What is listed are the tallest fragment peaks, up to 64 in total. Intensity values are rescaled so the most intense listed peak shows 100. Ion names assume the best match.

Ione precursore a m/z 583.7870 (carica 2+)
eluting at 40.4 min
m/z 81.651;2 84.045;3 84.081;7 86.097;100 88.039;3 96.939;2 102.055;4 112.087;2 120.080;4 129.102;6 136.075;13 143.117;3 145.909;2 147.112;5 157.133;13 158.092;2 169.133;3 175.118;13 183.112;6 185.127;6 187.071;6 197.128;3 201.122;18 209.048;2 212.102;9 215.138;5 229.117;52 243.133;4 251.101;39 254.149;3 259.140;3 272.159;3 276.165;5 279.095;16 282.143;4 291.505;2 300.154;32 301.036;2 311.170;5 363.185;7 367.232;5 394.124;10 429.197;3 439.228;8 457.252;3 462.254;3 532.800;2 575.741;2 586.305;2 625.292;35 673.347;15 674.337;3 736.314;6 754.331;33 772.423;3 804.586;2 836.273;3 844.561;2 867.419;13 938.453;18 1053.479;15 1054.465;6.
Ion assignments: [(84.045, "immonium E-H2O"), (86.097, "immonium L/I"), (88.039, "immonium D"), (102.055, "immonium E"), (112.087, "immonium R-NH3"), (136.075, "immonium Y"), (157.133, "int. AL-CO"), (158.092, "y1-NH3+"), (175.118, "y1+"), (185.127, "int. AL"), (187.071, "int. DA"), (201.122, "a2+"), (215.138, "int. LE-CO"), (229.117, "b2+"), (243.133, "int. LE"), (259.140, "y2-NH3+"), (272.159, "a3+"), (276.165, "y2+"), (282.143, "b3-H2O+"), (300.154, "b3+"), (429.197, "int. DALE"), (439.228, "y3+"), (625.292, "y5+"), (754.331, "y6+"), (867.419, "y7+"), (938.453, "y8+"), (1053.479, "y9+")]
Likeliest peptide: IDALEGEYTR
Match probability: 0.99
Not ruled out: none found
Formula: C50H79N13O19
Bond coverage: 8 of 9
Organism: Nitrospira moscoviensis

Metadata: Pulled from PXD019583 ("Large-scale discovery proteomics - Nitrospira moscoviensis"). The sample was taken from Nitrospira moscoviensis. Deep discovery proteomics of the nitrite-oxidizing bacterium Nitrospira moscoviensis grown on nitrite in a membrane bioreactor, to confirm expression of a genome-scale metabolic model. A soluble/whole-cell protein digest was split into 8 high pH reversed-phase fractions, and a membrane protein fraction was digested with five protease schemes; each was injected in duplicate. The digesting enzyme was trypsin. Run on Q Exactive.